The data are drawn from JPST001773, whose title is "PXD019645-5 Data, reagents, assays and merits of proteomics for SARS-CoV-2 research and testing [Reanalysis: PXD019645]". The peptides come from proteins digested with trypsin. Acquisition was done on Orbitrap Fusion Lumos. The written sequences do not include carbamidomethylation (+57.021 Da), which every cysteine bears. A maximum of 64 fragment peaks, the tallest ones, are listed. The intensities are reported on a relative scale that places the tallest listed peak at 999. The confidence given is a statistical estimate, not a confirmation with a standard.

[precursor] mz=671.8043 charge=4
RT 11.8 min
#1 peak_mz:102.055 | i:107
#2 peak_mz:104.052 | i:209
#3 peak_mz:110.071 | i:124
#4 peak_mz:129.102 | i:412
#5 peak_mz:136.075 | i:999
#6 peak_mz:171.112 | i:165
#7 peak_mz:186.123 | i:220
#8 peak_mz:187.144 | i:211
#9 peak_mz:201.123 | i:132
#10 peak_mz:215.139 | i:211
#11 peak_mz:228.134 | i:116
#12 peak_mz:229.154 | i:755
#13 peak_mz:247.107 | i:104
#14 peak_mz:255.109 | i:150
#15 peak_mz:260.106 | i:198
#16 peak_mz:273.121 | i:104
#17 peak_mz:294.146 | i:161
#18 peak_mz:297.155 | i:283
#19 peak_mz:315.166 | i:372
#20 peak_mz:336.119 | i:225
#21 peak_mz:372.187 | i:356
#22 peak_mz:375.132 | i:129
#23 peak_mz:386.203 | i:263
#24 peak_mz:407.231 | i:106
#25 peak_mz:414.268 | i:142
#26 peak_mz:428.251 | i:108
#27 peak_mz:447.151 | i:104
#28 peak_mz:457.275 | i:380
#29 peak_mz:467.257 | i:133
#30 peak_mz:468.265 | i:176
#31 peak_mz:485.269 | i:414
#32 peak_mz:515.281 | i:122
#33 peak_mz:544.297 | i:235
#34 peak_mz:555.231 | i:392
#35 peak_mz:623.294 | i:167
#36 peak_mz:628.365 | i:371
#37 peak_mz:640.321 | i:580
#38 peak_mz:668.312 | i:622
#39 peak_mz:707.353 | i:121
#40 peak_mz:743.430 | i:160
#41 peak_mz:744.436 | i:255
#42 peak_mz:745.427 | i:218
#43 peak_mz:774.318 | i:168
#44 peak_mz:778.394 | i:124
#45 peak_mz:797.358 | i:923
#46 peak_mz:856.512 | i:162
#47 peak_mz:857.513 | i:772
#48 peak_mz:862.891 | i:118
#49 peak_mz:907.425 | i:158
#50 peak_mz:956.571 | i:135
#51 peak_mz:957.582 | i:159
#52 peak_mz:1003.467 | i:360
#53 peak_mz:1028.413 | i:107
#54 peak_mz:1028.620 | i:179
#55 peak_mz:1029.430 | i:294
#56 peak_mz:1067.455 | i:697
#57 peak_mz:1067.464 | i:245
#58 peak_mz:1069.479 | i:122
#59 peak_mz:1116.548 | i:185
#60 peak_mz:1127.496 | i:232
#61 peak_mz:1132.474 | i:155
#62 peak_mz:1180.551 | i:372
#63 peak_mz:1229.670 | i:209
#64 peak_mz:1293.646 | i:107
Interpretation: M(+15.99)VHNGIEYGDMQLICEAYHLM(+15.99)K
Confidence: 0.99
Precursor error: -0.8 ppm
Explained intensity: 43%
Fragment matches: 136.075 (imm. Y) | 797.358 (b7+) | 668.312 (b6+) | 640.321 (a6+) | 129.102 (y1-H2O+) | 555.231 (b5+) | 1180.551 (y9+) | 1003.467 (y8-CH4SO+) | 1067.464 (y8+) | 544.297 (y4+) | 336.119 (int(YGD)) | 104.052 (imm. M) | 1116.548 (y9-CH4SO+) | 294.146 (y2+) | 907.425 (y7+) | 1132.474 (b10+) | 375.132 (int(DMQ)) | 778.394 (y6+) | 110.071 (imm. H) | 707.353 (y5+) | 862.891 (y14++) | 1293.646 (y10+) | 102.055 (imm. E) | 407.231 (y3+) | 247.107 (b2+)